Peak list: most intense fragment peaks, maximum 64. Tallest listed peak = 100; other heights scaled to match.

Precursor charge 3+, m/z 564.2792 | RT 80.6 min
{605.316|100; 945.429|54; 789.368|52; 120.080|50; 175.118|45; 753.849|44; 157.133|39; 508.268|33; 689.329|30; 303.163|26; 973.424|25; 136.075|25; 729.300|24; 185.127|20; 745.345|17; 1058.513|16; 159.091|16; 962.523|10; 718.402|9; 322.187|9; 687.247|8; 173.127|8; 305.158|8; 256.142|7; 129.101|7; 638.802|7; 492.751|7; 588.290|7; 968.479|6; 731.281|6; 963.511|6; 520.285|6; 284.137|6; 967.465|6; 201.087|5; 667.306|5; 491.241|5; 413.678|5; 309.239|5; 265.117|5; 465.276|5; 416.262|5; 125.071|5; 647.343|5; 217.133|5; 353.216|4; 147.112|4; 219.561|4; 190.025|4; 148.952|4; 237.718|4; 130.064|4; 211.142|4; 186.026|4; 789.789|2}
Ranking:
- LAETYEPFLPWFR, carrying a sodium ion in place of a proton (+21.982 Da) at an undetermined site [90%]
Measured neutral mass: 1689.816 Da
Interpreted peaks:
| m/z | ion |
|---|---|
| 120.08 | imm(F) |
| 136.08 | imm(Y) |
| 157.13 | a2 |
| 159.09 | imm(W) |
| 175.12 | y1 |
| 185.13 | b2 |
| 201.09 | int(AE) |
| 211.14 | int(LP) |
| 256.14 | int(PW-CO) |
| 265.12 | int(TY) |
| 284.14 | int(PW) |
| 303.16 | y4^2+ |
| 305.16 | y2-NH3 |
| 322.19 | y2 |
| 491.24 | y3-NH3 |
| 508.27 | y3 |
| 588.29 | y4-NH3 |
| 605.32 | y4 |
| 638.80 | y9^2+ |
| 689.33 | y10^2+ |
| 718.40 | y5 |
| 729.30 | b6 |
| 745.35 | y11-NH3^2+ |
| 753.85 | y11^2+ |
| 789.37 | y12^2+ |
| 945.43 | a8 |
| 962.52 | y7 |
| 973.42 | b8 |

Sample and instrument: Taxon: Phaeodactylum tricornutum. Recorded for this sample: material: cells. The protease here was trypsin. Acquired on Q Exactive Plus.